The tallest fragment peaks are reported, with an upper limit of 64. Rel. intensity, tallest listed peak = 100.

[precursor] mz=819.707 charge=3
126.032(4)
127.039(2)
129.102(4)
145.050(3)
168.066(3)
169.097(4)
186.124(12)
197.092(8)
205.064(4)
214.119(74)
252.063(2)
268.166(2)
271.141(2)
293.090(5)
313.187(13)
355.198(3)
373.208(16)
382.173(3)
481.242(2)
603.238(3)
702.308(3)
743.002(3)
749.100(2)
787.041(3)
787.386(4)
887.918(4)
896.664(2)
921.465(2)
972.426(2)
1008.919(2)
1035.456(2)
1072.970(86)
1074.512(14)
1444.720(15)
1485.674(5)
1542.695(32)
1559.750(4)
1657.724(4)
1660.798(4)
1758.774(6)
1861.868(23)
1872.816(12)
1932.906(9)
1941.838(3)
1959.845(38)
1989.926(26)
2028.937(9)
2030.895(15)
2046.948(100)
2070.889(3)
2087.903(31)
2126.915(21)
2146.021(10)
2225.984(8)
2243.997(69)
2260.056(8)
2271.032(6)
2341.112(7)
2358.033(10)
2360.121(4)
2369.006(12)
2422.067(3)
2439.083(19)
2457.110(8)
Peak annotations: {"129.102": "y1-H2O", "186.124": "a2", "197.092": "b2-NH3", "214.119": "b2", "271.141": "int. NVG", "313.187": "b3", "355.198": "y3-H2O", "373.208": "y3", "481.242": "b6-NH3", "787.041": "precursor-H3PO4^3", "887.918": "y17-H3PO4^2", "921.465": "y8", "1035.456": "y20-H2O^2", "1072.970": "y21^2", "1444.720": "y14-H3PO4", "1485.674": "y13", "1542.695": "y14", "1559.750": "y15-H3PO4", "1657.724": "y15", "1660.798": "y16-H3PO4", "1758.774": "y16", "1861.868": "y18-H3PO4", "1872.816": "y17", "1932.906": "y19-H3PO4", "1941.838": "y18-H2O", "1959.845": "y18", "1989.926": "y20-H3PO4", "2030.895": "y19", "2046.948": "y21-H3PO4", "2070.889": "y20-NH3", "2087.903": "y20", "2126.915": "y21-H2O", "2146.021": "y22-H3PO4", "2225.984": "y22-H2O", "2243.997": "y22", "2260.056": "y23-H3PO4", "2358.033": "y23", "2457.110": "precursor"}
Proposed peptide: VNVGGASNTDGPS[+79.9663]RGSGEYAKPQ[+0.9840]K
Confidence: 45%
Could also be: anything else [55%]

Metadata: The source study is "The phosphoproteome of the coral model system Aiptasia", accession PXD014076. In terms of species, the sample is from Exaiptasia diaphana. Phosphoproteomics of the sea anemone Aiptasia comparing aposymbiotic (symbiont-free) and symbiotic anemones. Sample details: material: whole anemones; extract: TiO2 phosphopeptide enrichment after high pH fractionation. Cleaved with trypsin. Where isotope peaks gave a fragment's charge, it was converted to its singly charged m/z.